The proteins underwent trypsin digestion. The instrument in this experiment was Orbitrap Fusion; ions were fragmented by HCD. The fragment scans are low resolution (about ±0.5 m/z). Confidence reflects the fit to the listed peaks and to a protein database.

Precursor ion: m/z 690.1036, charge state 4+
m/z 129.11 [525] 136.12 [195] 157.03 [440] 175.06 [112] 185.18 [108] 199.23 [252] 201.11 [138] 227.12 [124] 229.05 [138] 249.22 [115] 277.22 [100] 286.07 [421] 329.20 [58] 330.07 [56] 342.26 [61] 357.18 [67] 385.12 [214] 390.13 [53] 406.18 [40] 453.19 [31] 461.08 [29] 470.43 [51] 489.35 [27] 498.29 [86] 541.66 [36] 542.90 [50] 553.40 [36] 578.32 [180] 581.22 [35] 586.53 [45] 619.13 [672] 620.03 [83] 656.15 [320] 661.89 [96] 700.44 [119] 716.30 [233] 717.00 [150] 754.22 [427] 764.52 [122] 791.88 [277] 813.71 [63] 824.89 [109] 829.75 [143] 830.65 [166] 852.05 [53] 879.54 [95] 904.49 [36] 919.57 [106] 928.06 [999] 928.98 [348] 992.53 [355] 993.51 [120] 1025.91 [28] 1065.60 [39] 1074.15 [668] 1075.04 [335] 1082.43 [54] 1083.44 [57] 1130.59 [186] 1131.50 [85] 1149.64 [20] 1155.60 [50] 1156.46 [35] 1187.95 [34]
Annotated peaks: 175.06 is y1 +R | 1155.60 is y9 | 578.32 is y9^2 | 700.44 is y11^2 +ED | 764.52 is y12^2 +K | 829.75 is y13^2 +M | 879.54 is y14^2 +V | 928.06 is y15^2 +P | 619.13 is y15^3 | 1074.15 is y17^2 +YE | 716.30 is y17^3 | 1130.59 is y18^2 +I | 754.22 is y18^3 | 791.88 is y19^3 +I | 824.89 is y20^3 +V | 157.03 is b2 +GV | 286.07 is b3 +E | 385.12 is b4 +V | 498.29 is b5 +I | 904.49 is y7-17 | 129.11 is a2 | 357.18 is a4 | 992.53 is y16^2 or b17^2 | 136.12 is imm(Y) | 1156.46 is y9+i
Putative peptide: GVEVIIYEPVMKEDSFFNSRLER - 0.99
Intensity explained: 64%
Precursor neutral mass: 2756.385 Da
Order not shown by the fragments: G1-V2, Y7-E8, E13-D14, S15-E22